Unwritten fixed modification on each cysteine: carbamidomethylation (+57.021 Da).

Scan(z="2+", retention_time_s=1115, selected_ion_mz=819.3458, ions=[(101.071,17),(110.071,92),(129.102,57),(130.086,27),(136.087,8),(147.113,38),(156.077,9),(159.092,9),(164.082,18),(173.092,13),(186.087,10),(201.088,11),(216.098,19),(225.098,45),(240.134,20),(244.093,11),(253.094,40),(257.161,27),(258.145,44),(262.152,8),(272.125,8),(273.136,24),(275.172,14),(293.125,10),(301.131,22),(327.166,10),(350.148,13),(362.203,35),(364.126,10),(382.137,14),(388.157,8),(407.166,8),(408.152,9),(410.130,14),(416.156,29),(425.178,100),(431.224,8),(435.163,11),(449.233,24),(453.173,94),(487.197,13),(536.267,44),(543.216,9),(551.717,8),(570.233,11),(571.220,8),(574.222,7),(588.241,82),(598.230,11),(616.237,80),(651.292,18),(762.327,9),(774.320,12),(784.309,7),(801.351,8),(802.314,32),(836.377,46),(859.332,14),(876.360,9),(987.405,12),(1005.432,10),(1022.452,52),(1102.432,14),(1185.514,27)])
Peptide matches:
  AEDHYWGQDSSSQK - almost certain, 99%
Modified residues: none; Molecular formula: C69H96N20O27; Monoisotopic mass: 1636.6754 Da; Precursor mass error: +1.0 ppm; Intensity explained: 88%; Bond coverage: 11 of 13; Observed mass: 1636.677 Da; Order not shown by the fragments: A1-E2, D3-H4
Annotated peaks: 147.113 is y1; 275.172 is y2; 362.203 is y3; 449.233 is y4; 536.267 is y5; 651.292 is y6; 836.377 is y8; 1022.452 is y9; 1185.514 is y10; 201.088 is b2; 453.173 is b4; 616.237 is b5; 802.314 is b6; 859.332 is b7; 987.405 is b8; 1102.432 is b9; 551.717 is b9++; 129.102 is y1-H2O; 130.086 is y1-NH3; 257.161 is y2-H2O; 258.145 is y2-NH3; 431.224 is y4-H2O; 762.327 is y7-NH3; 1005.432 is y9-NH3; 435.163 is b4-H2O; 598.230 is b5-H2O; 784.309 is b6-H2O; 173.092 is a2; 425.178 is a4; 588.241 is a5; 774.320 is a6; 186.087 is int(GQ); 216.098 is int(SQ); 225.098 is int(DH-CO); 244.093 is int(QD); 253.094 is int(DH); 273.136 is int(HY-CO); 301.131 is int(HY); 350.148 is int(YW); 364.126 is int(EDH-H2O); 382.137 is int(EDH); 416.156 is int(DHY); 487.197 is int(WGQD); 101.071 is imm. Q; 110.071 is imm. H; 159.092 is imm. W

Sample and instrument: MS/MS fragmentation: HCD. Material: synthetic peptides.